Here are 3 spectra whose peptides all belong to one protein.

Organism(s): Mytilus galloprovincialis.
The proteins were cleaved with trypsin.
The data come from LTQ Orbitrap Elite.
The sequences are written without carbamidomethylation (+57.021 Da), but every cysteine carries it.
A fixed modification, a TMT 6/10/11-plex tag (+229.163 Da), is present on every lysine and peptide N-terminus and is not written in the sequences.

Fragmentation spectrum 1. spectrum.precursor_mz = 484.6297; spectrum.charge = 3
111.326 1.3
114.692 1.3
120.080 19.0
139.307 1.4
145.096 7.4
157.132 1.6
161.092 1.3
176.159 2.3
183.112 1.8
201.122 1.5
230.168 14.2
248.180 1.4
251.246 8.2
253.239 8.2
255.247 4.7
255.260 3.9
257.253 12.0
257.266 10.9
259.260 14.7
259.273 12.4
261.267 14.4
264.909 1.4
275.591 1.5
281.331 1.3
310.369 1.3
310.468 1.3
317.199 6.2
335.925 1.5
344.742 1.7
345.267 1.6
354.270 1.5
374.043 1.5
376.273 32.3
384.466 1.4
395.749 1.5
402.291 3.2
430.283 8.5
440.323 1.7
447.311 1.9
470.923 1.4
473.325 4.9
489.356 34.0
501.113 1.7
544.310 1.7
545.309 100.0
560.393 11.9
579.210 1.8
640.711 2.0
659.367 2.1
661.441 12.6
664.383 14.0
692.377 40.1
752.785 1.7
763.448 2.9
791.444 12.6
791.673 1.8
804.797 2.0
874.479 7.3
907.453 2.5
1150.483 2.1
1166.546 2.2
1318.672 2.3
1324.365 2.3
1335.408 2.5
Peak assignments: 120.080 [Imm-F]; 183.112 [int(VT-H2O)]; 201.122 [int(VT)]; 230.168 [whole tag]; 317.199 [b1+]; 376.273 [y1+]; 402.291 [a2+]; 430.283 [b2+]; 489.356 [y2+]; 545.309 [b3+]; 560.393 [y3+]; 661.441 [y4+]; 664.383 [a4+]; 692.377 [b4+]; 763.448 [a5+]; 791.444 [b5+]; 874.479 [b6-H2O+]
First choice: SIDFVTALK 0.99

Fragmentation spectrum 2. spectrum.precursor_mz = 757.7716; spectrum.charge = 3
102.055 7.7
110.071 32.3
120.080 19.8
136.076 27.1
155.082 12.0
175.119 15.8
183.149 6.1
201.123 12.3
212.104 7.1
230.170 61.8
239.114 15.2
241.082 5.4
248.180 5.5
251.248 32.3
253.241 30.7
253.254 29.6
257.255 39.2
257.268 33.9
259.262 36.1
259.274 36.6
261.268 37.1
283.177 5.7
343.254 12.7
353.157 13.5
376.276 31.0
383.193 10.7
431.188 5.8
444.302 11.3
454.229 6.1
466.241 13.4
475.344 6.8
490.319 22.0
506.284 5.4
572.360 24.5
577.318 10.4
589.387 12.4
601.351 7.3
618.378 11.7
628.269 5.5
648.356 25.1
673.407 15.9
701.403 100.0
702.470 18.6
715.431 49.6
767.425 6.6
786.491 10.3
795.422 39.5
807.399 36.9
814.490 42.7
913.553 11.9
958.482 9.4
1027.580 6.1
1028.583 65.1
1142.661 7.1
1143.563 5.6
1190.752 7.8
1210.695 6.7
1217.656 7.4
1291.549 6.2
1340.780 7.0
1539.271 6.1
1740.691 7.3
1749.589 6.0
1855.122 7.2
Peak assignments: 102.055 [Imm-E]; 230.170 [whole tag]; 343.254 [b1+]; 376.276 [y1+]; 444.302 [b2+]; 490.319 [y2+]; 572.360 [b3+]; 601.351 [y3-NH3+]; 618.378 [y3+]; 673.407 [a4+]; 701.403 [b4+]; 715.431 [y4+]; 786.491 [a5+]; 814.490 [b5+]; 913.553 [b6+]; 1028.583 [b7+]; 1210.695 [b9-H2O+]
First choice: ITQEIVDISLNTPQNK 0.99

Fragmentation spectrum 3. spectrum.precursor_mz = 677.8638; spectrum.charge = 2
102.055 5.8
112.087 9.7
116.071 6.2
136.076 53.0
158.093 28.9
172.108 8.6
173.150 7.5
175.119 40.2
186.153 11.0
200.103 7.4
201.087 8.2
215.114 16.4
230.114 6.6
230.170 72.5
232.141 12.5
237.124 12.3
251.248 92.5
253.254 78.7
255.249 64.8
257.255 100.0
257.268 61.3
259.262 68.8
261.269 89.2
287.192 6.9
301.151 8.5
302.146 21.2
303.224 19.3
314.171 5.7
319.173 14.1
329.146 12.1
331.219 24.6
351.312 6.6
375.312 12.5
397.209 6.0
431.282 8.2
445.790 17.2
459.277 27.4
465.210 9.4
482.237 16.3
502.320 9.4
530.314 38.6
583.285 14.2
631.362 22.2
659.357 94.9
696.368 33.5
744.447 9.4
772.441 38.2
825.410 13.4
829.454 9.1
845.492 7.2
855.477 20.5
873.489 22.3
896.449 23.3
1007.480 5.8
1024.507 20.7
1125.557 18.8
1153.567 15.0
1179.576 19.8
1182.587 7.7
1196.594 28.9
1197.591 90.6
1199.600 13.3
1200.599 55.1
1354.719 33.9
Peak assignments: 102.055 [Imm-E]; 112.087 [Imm-R-NH3]; 136.076 [Imm-Y]; 158.093 [y1-NH3+]; 175.119 [y1+]; 215.114 [y2-NH3+]; 230.170 [whole tag]; 232.141 [y2+]; 302.146 [y3-NH3+]; 303.224 [a1+]; 314.171 [int(AEL)]; 319.173 [y3+]; 329.146 [int(QAE)]; 331.219 [b1+]; 431.282 [a2+]; 459.277 [b2+]; 465.210 [y4-NH3+]; 482.237 [y4+]; 502.320 [a3+]; 530.314 [b3+]; 583.285 [y5+]; 631.362 [a4+]; 659.357 [b4+]; 696.368 [y6+]; 744.447 [a5+]; 772.441 [b5+]; 825.410 [y7+]; 845.492 [a6+]; 855.477 [b6-H2O+]; 873.489 [b6+]; 896.449 [y8+]; 1007.480 [y9-NH3+]; 1024.507 [y9+]; 1354.719 [precursor+]
First choice: TQAELTYSGR 0.99

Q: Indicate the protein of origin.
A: Uncharacterized protein (MGAL_10B092382B, A0A8B6HP92).

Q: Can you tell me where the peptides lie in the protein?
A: TQAELTYSGR (245-254), SIDFVTALK (901-909), ITQEIVDISLNTPQNK (1064-1079).

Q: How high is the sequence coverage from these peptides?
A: 35 of 1118 residues (3%).